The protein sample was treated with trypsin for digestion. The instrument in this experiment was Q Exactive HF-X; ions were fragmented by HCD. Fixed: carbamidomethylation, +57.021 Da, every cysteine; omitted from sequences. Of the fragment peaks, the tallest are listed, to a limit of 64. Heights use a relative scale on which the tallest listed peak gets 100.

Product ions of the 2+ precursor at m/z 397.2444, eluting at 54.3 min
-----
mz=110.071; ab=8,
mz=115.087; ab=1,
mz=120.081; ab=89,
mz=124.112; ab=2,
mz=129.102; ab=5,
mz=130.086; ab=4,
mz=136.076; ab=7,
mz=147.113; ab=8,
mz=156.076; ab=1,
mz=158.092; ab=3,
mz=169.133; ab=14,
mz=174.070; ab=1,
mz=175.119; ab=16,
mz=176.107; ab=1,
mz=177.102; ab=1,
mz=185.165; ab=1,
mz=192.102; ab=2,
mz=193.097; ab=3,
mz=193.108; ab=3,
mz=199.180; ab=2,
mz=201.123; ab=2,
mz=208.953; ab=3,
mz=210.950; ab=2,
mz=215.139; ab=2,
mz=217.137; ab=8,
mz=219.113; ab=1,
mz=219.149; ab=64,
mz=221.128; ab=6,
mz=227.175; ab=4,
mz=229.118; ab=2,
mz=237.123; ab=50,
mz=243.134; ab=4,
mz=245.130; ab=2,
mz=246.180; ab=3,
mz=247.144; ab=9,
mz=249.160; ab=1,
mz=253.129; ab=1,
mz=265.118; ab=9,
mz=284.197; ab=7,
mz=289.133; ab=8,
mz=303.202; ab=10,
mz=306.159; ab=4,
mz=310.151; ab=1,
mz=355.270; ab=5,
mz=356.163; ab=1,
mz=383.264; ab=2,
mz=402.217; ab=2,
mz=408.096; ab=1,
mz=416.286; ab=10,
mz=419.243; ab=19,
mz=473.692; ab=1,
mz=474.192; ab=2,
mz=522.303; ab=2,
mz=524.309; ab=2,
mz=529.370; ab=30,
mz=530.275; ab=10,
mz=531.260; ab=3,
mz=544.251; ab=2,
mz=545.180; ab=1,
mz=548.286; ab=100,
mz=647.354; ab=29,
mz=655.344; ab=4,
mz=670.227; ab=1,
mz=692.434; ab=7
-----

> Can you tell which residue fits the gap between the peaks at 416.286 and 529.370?
Between the peaks lies a gap of 113.084, matching leucine or isoleucine (L/I), for which the residue mass is 113.084.

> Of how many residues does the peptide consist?
Peptide length = 7 residues.

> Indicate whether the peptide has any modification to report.
No.

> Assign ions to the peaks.
147.113 (y1), 246.180 (y2), 303.202 (y3), 416.286 (y4), 529.370 (y5), 692.434 (y6), 265.118 (b2), 129.102 (y1-H2O), 130.086 (y1-NH3), 237.123 (a2), 284.197 (internal-LLG), 383.264 (internal-LLGV), 136.076 (Y immonium)

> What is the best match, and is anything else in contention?
TYLLGVK
Chance of being right: 0.99